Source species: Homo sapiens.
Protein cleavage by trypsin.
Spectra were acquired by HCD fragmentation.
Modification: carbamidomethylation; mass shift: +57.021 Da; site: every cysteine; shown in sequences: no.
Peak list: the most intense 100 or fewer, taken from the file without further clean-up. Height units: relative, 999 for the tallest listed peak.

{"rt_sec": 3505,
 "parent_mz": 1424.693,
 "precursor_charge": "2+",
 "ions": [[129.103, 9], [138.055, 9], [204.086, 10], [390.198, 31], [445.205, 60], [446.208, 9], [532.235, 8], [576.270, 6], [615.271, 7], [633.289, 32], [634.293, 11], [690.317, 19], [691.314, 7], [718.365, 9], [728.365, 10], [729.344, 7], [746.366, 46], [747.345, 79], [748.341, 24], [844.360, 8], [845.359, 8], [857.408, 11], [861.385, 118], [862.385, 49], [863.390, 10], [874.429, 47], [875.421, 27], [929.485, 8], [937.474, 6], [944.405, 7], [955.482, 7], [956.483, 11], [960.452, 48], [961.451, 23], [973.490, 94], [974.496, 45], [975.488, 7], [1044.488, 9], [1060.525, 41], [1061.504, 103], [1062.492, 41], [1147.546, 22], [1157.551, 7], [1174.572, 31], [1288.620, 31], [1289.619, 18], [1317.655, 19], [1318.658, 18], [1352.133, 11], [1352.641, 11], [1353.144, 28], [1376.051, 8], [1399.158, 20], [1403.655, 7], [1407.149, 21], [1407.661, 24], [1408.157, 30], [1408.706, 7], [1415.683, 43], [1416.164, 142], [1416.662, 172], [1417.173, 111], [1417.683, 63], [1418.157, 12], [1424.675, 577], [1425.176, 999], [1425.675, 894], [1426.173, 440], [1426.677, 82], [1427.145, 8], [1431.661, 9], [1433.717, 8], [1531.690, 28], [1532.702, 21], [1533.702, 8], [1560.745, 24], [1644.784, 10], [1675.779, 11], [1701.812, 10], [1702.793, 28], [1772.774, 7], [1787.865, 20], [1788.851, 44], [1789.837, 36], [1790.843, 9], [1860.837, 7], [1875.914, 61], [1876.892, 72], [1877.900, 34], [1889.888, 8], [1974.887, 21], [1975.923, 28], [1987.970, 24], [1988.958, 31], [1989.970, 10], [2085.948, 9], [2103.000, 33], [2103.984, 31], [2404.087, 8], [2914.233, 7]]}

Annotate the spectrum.
129.103: y1-H2O, 390.198: y3, 445.205: b5, 446.208: b5 isotope, 532.235: b6, 576.270: y4, 615.271: b7-H2O, 633.289: b7, 634.293: b7 isotope, 690.317: y6, 728.365: b8-H2O, 729.344: b8-NH3, 746.366: b8, 747.345: y7, 844.360: y8-NH3, 845.359: y8-NH3 isotope, 857.408: b9-NH3, 861.385: y8, 862.385: y8 isotope, 863.390: y8 2nd isotope, 874.429: b9, 955.482: b10-H2O, 956.483: b10-NH3, 960.452: y9, 961.451: y9 isotope, 973.490: b10, 974.496: b10 isotope, 1044.488: y10-NH3, 1060.525: b11, 1061.504: y10, 1147.546: b12, 1157.551: y11-NH3, 1174.572: y11, 1288.620: y12, 1289.619: y12 isotope, 1317.655: b14, 1318.658: b14 isotope, 1415.683: prec-H2O²⁺, 1416.164: prec-NH3²⁺, 1416.662: prec-NH3²⁺ isotope, 1417.173: prec-NH3²⁺ 2nd isotope, 1417.683: prec-NH3²⁺ 3rd isotope, 1531.690: y14, 1532.702: y14 isotope, 1533.702: y14 2nd isotope, 1560.745: b16, 1644.784: y15, 1701.812: y16, 1787.865: b18, 1788.851: y17, 1875.914: y18, 1987.970: b20, 1988.958: b20 isotope, 1989.970: b20 2nd isotope, 2085.948: y20-NH3, 2103.000: y20

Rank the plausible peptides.
SGKGDSTLQVSSGLNENLTVNGGGWNEK (0.99)

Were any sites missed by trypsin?
missed=1; after K3.

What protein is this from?
Protein LYRIC (MTDH, Q86UE4), residues 262 to 289.